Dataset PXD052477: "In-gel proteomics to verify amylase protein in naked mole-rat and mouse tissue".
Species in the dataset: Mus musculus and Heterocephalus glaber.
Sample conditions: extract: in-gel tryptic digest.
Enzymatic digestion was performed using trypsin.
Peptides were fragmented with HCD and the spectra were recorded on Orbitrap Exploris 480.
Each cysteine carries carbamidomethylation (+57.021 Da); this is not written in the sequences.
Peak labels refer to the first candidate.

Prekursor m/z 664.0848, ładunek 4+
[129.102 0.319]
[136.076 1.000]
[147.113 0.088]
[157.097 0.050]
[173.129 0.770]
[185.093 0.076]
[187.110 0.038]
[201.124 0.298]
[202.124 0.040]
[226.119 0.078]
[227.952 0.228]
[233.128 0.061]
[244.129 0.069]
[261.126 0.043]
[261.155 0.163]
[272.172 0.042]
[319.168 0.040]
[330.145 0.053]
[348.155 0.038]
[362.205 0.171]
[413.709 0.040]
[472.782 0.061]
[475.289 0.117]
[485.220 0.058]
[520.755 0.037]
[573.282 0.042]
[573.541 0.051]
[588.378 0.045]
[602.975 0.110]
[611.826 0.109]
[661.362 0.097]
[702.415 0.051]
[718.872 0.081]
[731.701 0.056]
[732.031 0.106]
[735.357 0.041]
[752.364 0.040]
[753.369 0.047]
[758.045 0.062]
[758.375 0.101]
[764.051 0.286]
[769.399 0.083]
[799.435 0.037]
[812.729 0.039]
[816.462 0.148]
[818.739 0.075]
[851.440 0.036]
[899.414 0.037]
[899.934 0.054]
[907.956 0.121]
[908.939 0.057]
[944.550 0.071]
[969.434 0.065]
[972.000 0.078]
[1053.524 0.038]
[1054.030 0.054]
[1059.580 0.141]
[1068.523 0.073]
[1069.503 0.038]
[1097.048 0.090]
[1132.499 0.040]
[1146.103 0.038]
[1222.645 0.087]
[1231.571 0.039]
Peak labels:
- 147.113: y1+ +K
- 261.155: y2+ +N
- 362.205: y3+ +T
- 475.289: y4+ +L
- 588.378: y5+ +L
- 702.415: y6+ +N
- 816.462: y7+ +N
- 944.550: y8+ +K
- 472.782: y8++
- 1059.580: y9+ +D
- 1222.645: y10+ +Y
- 611.826: y10++
- 661.362: y11++ +V
- 718.872: y12++ +D
- 769.399: y13++ +T
- 907.956: y15++ +NY
- 972.000: y16++ +K
- 1053.524: y17++ +Y
- 1097.048: y18++ +S
- 731.701: y18+++
- 764.051: y19+++ +P
- 201.124: b2+ +SL
- 129.102: y1-H2O+
- 244.129: y2-NH3+
- 799.435: y7-NH3+
- 173.129: a2+
- 157.097: internal-PS-CO
- 185.093: internal-PS
- 233.128: internal-YP-CO
- 261.126: internal-YP
- 330.145: internal-YPS-H2O
- 348.155: internal-YPS
- 136.076: Y immonium
- 732.031: y18+++ isotope
- 1054.030: y17++ isotope
Top candidate: SLYPSYKNYTDVYDKNNLLTNK, 99%
Chemical formula: C120H181N29O39
Theoretical neutral mass: 2652.3071 Da
Mass error: +1.1 ppm
Backbone bonds with an ion: 19 of 21
From protein: Guanine deaminase (Gda, Q9R111)
Position in protein: 253-274
Organism: Mus musculus
Neutral mass: 2652.310 Da
Stretches of unproven order: S1-L2, N8-Y9